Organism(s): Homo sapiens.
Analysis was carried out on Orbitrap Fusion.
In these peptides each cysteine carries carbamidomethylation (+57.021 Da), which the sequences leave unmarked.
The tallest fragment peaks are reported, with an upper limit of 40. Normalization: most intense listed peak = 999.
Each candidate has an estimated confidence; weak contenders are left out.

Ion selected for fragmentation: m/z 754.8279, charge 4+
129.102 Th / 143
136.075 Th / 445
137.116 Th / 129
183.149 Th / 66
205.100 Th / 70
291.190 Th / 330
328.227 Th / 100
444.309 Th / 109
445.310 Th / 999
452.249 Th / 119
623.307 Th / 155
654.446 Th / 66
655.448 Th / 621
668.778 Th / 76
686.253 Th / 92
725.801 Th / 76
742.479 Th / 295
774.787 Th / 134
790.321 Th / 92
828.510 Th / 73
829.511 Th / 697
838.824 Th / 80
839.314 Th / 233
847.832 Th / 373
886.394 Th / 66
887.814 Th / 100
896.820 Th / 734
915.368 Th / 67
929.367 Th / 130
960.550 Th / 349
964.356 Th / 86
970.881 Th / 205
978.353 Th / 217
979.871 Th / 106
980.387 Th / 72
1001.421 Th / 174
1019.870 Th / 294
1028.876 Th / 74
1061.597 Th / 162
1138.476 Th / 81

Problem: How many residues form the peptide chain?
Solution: Peptide length = 26 residues.

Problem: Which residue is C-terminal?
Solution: That is lysine (K).

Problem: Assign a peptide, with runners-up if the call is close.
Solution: GR(+10)LDSSEMDHS(ph)ENEDYTMSSPLPGK(+8)K(+8) (95%)

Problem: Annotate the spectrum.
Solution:
* 136.08 = imm Y
* 137.12 = y_1-H2O
* 291.19 = internal PGK(+8)
* 328.23 = y_6(2+)
* 445.31 = y_4
* 452.25 = b_4
* 655.45 = y_6
* 668.78 = b_12-H3PO4(2+)
* 686.25 = b_17(3+)
* 725.80 = b_13-H3PO4(2+)
* 742.48 = y_7
* 774.79 = b_13(2+)
* 790.32 = b_14-H3PO4(2+)
* 829.51 = y_8
* 839.31 = b_14(2+)
* 847.83 = b_15-H3PO4(2+)
* 886.39 = b_8
* 887.81 = b_15-H2O(2+)
* 896.82 = b_15(2+)
* 929.37 = b_16-H3PO4(2+)
* 960.55 = y_9
* 978.35 = b_16(2+)
* 1001.42 = b_9
* 1019.87 = b_17-H2O(2+)
* 1028.88 = b_17(2+)
* 1061.60 = y_10
* 1138.48 = b_10